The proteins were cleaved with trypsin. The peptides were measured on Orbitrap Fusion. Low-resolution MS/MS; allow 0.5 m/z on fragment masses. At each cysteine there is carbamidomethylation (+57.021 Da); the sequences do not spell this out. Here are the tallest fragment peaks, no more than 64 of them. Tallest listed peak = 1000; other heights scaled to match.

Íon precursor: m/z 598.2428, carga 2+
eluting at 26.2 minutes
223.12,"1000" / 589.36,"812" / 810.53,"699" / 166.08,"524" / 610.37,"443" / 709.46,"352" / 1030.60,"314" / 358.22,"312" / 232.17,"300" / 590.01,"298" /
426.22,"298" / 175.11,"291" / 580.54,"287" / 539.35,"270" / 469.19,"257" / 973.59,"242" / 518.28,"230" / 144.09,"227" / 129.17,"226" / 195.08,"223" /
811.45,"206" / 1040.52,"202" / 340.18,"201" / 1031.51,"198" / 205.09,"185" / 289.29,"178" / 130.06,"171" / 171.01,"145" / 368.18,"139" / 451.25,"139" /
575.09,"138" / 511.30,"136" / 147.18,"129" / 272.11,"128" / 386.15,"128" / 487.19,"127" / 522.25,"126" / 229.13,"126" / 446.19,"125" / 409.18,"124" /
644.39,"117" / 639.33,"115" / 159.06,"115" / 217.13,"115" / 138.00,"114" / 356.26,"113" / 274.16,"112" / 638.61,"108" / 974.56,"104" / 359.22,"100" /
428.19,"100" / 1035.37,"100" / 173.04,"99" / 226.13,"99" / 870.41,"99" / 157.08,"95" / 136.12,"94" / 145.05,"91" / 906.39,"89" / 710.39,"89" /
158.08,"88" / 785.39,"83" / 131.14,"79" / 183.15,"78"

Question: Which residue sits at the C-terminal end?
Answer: Arginine, written R.

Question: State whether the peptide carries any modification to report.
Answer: Yes, the following: oxidation on M6.

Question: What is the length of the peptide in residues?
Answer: Peptide length = 9 residues.

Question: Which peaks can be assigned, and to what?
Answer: 175.11 (y1) | 709.46 (y5) | 358.22 (b3) | 487.19 (b4) | 340.18 (b3-H2O) | 589.36 (p-H2O++) | 359.22 (b3 13C) | 710.39 (y5 13C)

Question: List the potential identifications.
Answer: EEVEEM[+15.9949]EER (secure)

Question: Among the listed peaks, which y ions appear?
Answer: y1 and y5.

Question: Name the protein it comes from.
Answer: ATP-dependent helicase HrpA (MSMEI_6410, I7GFY2), residues 809 to 817; it is shared, with other genes numbering 1.

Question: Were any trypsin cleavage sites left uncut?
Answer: There are none.